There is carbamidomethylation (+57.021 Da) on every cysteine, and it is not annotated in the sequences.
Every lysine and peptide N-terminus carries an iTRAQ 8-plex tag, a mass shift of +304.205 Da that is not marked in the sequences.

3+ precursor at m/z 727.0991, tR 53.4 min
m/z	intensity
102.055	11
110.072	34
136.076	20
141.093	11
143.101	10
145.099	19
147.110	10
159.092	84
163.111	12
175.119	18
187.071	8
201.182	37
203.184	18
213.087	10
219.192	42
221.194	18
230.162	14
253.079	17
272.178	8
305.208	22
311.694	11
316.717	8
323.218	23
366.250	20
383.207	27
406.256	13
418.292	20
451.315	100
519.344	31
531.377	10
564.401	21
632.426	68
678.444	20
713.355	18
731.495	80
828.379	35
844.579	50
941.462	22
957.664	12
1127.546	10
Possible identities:
* TLIVLLGEDNENIK | near certain
PTMs: only the fixed ones
Intensity explained: 40%
Cleavages seen: 9 of 13
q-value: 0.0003
Protein: Ficolin-1 (C7M84_003450, A0A3R7PNQ2)
Residues: 52-65
Precursor neutral mass: 2178.275 Da
Order taken from the database: G7-E11
Marked peaks: 102.055 = imm E, 406.256 = b1, 451.315 = y1, 519.344 = b2, 564.401 = y2, 632.426 = b3, 678.444 = y3, 731.495 = b4, 844.579 = b5, 957.664 = b6

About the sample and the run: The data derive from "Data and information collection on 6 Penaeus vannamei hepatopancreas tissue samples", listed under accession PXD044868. The biological source of the sample is Penaeus vannamei. Sample details: material: hepatopancreas; treatment: white spot syndrome virus infection; time: 12 h post infection. Digestion protease: trypsin. Recorded on Q Exactive HF.